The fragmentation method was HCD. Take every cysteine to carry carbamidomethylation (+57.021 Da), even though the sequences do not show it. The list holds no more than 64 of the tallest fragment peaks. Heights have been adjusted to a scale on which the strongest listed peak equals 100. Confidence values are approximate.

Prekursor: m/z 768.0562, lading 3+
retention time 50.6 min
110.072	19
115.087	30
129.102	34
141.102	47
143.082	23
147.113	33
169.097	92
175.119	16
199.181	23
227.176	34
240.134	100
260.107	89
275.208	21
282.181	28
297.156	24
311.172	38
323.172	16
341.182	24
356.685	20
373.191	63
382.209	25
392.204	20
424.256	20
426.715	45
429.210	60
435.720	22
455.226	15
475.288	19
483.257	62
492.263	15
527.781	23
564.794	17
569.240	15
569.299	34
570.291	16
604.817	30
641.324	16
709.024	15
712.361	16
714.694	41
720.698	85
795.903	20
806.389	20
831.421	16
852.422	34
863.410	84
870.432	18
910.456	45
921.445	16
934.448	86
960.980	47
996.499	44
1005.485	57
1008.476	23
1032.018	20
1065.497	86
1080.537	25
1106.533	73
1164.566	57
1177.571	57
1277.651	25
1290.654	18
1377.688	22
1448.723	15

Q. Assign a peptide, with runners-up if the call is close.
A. AAPAATGTAAAASLATAAGSEDAEKK [0.99]

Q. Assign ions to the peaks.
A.
147.113 y1
275.208 y2
475.288 y4
806.389 y7
863.410 y8
934.448 y9
1005.485 y10
1106.533 y11
1177.571 y12
1290.654 y13
1377.688 y14
1448.723 y15
795.903 y17(2+)
831.421 y18(2+)
910.456 y20(2+)
960.980 y21(2+)
996.499 y22(2+)
1032.018 y23(2+)
1080.537 y24(2+)
720.698 y24(3+)
143.082 b2
240.134 b3
311.172 b4
382.209 b5
483.257 b6
641.324 b8
712.361 b9
129.102 y1-H2O
115.087 a2
141.102 internal AP-CO
169.097 internal AP
341.182 internal PAAT